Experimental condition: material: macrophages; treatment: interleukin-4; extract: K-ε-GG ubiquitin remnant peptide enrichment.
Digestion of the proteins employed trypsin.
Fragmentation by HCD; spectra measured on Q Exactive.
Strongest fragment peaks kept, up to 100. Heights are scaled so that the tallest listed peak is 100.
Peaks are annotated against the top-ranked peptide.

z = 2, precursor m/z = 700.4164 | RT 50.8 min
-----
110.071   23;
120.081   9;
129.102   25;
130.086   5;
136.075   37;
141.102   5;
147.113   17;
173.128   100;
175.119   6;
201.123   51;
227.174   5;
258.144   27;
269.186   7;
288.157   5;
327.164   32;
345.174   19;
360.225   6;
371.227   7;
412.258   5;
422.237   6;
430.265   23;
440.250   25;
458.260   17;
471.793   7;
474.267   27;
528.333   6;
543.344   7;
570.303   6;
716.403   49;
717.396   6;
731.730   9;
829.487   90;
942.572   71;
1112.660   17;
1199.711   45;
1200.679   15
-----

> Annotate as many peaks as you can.
147.11 = y(1) +K | 360.23 = y(3) +NV | 474.27 = y(4) +N | 716.40 = y(5) +K[GG] | 829.49 = y(6) +L | 942.57 = y(7) +I | 471.79 = y(7)++ | 528.33 = y(8)++ +L | 1199.71 = y(10) +SG | 201.12 = b(2) +SL | 288.16 = b(3) +S | 345.17 = b(4) +G | 458.26 = b(5) +L | 129.10 = y(1)-H2O | 130.09 = y(1)-NH3 | 327.16 = b(4)-H2O | 440.25 = b(5)-H2O | 173.13 = a(2) | 430.27 = a(5) | 227.17 = internal-LI | 258.14 = internal-LSG | 371.23 = internal-LSGL | 570.30 = internal-K[GG]NNV

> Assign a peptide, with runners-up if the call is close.
SLSGLILK[GG]NNVK
Chance of being right: 0.99

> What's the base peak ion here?
The m/z 173.128 peak is a(2), meaning the first 2 residues (SL), charge 1+, minus CO.